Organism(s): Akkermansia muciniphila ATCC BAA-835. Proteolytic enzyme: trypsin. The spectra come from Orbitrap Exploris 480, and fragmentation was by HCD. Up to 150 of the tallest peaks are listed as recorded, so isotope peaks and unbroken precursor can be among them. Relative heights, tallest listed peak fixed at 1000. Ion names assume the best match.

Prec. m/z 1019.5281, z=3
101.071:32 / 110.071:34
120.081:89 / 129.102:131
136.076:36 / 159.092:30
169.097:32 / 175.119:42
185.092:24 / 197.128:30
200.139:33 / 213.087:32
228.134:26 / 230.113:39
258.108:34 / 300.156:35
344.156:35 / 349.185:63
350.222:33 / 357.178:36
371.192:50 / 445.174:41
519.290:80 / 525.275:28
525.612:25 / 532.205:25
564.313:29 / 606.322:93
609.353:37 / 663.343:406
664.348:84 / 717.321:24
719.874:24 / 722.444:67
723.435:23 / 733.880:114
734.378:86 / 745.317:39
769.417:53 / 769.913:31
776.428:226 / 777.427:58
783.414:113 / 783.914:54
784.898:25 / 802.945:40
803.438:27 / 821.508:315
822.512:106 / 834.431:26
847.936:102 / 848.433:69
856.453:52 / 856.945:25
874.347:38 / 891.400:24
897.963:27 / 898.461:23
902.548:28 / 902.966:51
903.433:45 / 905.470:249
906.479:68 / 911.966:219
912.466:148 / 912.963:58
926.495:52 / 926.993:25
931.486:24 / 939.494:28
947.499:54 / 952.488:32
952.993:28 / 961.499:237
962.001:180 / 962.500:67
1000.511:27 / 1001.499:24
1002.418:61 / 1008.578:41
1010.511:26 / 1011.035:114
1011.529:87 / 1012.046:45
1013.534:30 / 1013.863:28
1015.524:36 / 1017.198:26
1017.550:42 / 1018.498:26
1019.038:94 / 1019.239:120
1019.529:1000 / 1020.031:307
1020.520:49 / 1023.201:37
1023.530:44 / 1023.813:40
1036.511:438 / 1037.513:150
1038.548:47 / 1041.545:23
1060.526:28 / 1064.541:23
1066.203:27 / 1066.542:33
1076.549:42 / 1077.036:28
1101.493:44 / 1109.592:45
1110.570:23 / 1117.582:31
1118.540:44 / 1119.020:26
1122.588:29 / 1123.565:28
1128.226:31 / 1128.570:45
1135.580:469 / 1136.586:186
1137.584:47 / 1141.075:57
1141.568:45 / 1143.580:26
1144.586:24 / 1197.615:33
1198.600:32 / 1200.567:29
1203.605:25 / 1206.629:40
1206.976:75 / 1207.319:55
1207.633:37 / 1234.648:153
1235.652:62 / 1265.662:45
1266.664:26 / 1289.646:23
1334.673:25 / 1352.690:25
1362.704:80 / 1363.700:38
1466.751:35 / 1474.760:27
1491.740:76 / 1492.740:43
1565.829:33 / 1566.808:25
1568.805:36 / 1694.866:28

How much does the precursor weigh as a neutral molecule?
The value is 3055.562 Da, the product of (m/z − 1.00728) and 3.

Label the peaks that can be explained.
| m/z | ion |
|---|---|
| 175.119 | y1 +R |
| 349.185 | y3 +SS |
| 519.290 | y5 +GL |
| 606.322 | y6 +S |
| 663.343 | y7 +G |
| 776.428 | y8 +L |
| 905.470 | y9 +E |
| 1036.511 | y10 +M |
| 1135.580 | y11 +V |
| 1234.648 | y12 +V |
| 1362.704 | y13 +Q |
| 1491.740 | y14 +E |
| 1118.540 | y22++ |
| 609.353 | b5 |
| 722.444 | b6 +L |
| 821.508 | b7 +V |
| 1466.751 | b14 |
| 733.880 | b14++ |
| 1565.829 | b15 +V |
| 783.414 | b15++ |
| 1694.866 | b16 +E |
| 847.936 | b16++ |
| 911.966 | b17++ +Q |
| 961.499 | b18++ +V |
| 1011.035 | b19++ +V |
| 1076.549 | b20++ +M |
| 1141.075 | b21++ +E |
| 1197.615 | b22++ +L |
| 902.966 | b17-H2O++ |
| 952.488 | b18-H2O++ |
| 1289.646 | b25-NH3++ |
| 1019.529 | prec+++ |
| 185.092 | int PS |
| 197.128 | int VP |
| 200.139 | int QV-CO |
| 228.134 | int QV |
| 230.113 | int EQ-CO |
| 258.108 | int EQ |
| 300.156 | int ELG |
| 350.222 | int IVH |
| 357.178 | int VEQ |
| 445.174 | int PSME |
| 532.205 | int PSMES |
| 101.071 | imm(Q) |
| 110.071 | imm(H) |
| 664.348 | y7 iso1 |
| 734.378 | b14++ iso1 |
| 777.427 | y8 iso1 |
| 783.914 | b15++ iso1 |
| 822.512 | b7 iso1 |
| 848.433 | b16++ iso1 |
| 906.479 | y9 iso1 |
| 912.466 | b17++ iso1 |
| 912.963 | b17++ iso2 |
| 952.993 | b18-H2O++ iso1 |
| 962.001 | b18++ iso1 |
| 962.500 | b18++ iso2 |
| 1011.529 | b19++ iso1 |
| 1037.513 | y10 iso1 |
| 1136.586 | y11 iso1 |
| 1137.584 | y11 iso2 |
| 1141.568 | b21++ iso1 |
| 1235.652 | y12 iso1 |
| 1363.700 | y13 iso1 |
| 1492.740 | y14 iso1 |

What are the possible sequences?
MKIVHLVPSMESGGVEQVVMELGSGLSSR
Estimated probability: 99%
Other possibilities: -

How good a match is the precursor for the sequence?
From the calculated m/z, 1019.5241, an error of +3.9 ppm follows.